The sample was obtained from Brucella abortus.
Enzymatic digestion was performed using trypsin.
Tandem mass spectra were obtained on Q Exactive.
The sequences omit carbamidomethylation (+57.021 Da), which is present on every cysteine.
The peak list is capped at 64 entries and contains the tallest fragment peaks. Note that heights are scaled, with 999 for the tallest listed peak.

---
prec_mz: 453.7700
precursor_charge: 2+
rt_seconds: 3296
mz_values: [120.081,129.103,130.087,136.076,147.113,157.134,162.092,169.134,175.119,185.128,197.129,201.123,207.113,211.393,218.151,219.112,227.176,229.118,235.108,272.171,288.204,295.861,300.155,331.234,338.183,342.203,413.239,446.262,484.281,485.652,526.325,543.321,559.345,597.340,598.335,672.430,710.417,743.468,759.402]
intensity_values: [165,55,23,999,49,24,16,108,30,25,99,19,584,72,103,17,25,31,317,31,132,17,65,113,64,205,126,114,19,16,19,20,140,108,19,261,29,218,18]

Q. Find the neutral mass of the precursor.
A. Multiplying (m/z − 1.00728) by 2 gives a neutral mass of 905.525 Da.

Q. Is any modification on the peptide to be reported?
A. No, none to report.

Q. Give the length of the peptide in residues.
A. 8 residues long.

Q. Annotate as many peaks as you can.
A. y1 147.113, y2 218.151, y3 331.234, y4 446.262, y5 559.345, y6 672.430, y7 743.468, b2 235.108, y1-H2O 129.103, y1-NH3 130.087, y2-NH3 201.123, a2 207.113, internal AL-CO 157.134, internal AL 185.128, internal LL 227.176, internal LD 229.118, internal DLA 300.155, internal LLD 342.203, internal ALLD 413.239, Y immonium 136.076

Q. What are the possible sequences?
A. YALLDLAK [99%]

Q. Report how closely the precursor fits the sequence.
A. Since the calculated m/z is 453.7684, the error works out to +3.6 ppm.

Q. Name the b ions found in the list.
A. b2.